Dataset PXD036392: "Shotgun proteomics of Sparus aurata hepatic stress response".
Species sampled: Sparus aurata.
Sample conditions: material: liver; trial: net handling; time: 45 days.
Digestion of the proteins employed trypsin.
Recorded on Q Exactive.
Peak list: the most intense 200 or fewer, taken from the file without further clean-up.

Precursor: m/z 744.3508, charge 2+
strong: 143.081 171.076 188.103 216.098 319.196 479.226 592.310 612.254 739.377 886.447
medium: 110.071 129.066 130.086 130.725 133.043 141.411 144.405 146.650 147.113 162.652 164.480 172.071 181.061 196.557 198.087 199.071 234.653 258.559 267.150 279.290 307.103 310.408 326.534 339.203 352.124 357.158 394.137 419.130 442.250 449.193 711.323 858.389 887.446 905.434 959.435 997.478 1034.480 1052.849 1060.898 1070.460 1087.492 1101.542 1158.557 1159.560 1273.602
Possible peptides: {"NTNGSQFFLC(cam)TAK": "high"}
Mods: carbamidomethylation on C10
Chemical formula: C64H98N18O21S
Precursor mass error: -0.3 ppm
Intensity explained: 54%
Cleavages seen: 9 of 12
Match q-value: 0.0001
Organism: Sparus aurata
Observed mass: 1486.687 Da
Explained peaks:
130.086,y(1)-NH3
133.043,immonium C(cam)
147.113,y(1)
172.071,int NG
188.103,a(2)
198.087,b(2)-H2O
199.071,b(2)-NH3
216.098,b(2)
319.196,y(3)
479.226,y(4)
592.310,y(5)
739.377,y(6)
886.447,y(7)
887.446,y(7) iso1
997.478,y(8)-NH3
1101.542,y(9)
1158.557,y(10)
1159.560,y(10) iso1